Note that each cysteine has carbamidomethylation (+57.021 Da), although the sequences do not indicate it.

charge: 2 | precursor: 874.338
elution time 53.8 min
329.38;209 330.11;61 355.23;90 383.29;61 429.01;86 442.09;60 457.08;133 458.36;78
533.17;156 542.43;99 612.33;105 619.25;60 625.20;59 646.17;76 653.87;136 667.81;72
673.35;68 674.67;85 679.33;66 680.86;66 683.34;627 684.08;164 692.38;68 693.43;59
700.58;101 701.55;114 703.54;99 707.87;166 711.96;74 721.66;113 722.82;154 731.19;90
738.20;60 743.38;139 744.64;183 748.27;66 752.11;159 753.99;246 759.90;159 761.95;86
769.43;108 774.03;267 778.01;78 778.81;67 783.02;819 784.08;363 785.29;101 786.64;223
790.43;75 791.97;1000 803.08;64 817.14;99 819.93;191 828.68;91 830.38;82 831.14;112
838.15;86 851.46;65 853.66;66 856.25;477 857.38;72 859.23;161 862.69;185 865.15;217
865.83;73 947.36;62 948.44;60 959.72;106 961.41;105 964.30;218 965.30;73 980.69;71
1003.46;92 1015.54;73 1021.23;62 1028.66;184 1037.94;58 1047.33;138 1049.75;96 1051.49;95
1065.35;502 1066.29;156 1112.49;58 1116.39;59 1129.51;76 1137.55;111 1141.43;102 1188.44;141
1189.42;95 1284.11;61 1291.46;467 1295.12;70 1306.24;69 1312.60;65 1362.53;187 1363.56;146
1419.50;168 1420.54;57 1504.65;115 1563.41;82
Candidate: N(+0.98)KSDNCEDTPEAGYF (prob. 50%); else NKSDN(+0.98)CEDTPEAGYF (prob. 35%)
Organism: Homo sapiens
Explained peaks under the best match: 457.08 (y4), 533.17 (b9^2), 683.34 (y6), 692.38 (a6), 783.02 (b14-H2O^2), 791.97 (b14^2), 947.36 (b8-NH3), 964.30 (b8), 965.30 (b8 M+1), 1047.33 (b9-H2O), 1065.35 (b9), 1066.29 (b9 M+1), 1188.44 (y10), 1189.42 (y10 M+1), 1291.46 (b11), 1362.53 (b12), 1363.56 (b12 M+1), 1419.50 (b13), 1420.54 (b13 M+1), 1504.65 (y13)

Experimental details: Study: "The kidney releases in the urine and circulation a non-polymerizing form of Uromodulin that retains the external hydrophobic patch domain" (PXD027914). This one is from Homo sapiens. Peptides were produced with chymotrypsin as the protease. Peptide fragmentation: CID. Fragment m/z values are accurate only to about 0.5.